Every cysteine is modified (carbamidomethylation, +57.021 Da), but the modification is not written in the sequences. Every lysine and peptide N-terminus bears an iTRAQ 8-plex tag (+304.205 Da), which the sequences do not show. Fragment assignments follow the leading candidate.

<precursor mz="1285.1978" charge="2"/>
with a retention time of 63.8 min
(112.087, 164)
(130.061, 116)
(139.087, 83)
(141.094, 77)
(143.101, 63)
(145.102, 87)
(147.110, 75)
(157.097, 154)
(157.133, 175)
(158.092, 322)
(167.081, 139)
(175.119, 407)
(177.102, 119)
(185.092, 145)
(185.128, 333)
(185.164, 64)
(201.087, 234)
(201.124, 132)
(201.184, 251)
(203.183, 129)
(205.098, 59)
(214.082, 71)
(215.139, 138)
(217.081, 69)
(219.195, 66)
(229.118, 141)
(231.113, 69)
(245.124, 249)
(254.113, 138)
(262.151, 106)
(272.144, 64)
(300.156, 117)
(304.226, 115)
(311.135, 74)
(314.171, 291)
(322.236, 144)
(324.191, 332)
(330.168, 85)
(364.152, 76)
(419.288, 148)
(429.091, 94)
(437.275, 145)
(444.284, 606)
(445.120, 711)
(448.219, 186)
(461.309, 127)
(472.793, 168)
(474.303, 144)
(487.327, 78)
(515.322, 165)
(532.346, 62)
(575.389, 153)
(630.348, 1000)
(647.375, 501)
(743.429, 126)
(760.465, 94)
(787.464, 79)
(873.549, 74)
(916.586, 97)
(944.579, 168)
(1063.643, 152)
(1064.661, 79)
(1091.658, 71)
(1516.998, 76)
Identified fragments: {"y1 +R": 175.119, "y2 +S": 262.151, "y4 +IV": 474.303, "y7 +LAE": 787.464, "b1 +R": 461.309, "b2 +A": 532.346, "b3 +D": 647.375, "b4 +I": 760.465, "b5 +L": 873.549, "b6 +A": 944.579, "b7 +F": 1091.658, "y1-NH3": 158.092, "y2-NH3": 245.124, "b2-NH3": 515.322, "b3-NH3": 630.348, "b4-NH3": 743.429, "a6": 916.586, "a7": 1063.643, "int ADI": 300.156, "int LAE": 314.171, "int TDL": 330.168, "int FTD": 364.152, "imm. R-NH3": 112.087, "a7 13C": 1064.661}
Suggested sequence: RADILAFPSSGFTDLAEIVSR
Estimated probability: 99%
Chemical formula: C108[13C]7H185N30[15N]O35; Mass error: -1.7 ppm; Backbone bonds with an ion: 11 of 20; Source protein: Patatin-like phospholipase domain containing 6 (Pnpla6, M0R715); Residues: 1265-1285; Precursor neutral mass: 2568.381 Da

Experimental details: The material is from Rattus rattus. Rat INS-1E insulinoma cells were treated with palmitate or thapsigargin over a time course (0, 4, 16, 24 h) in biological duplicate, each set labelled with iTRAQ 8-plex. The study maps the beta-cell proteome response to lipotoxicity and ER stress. Conditions of this sample: material: INS-1E insulinoma cells; strain: INS-1E. The digestion used trypsin. Tandem mass spectra were obtained on LTQ Orbitrap Velos by means of HCD fragmentation.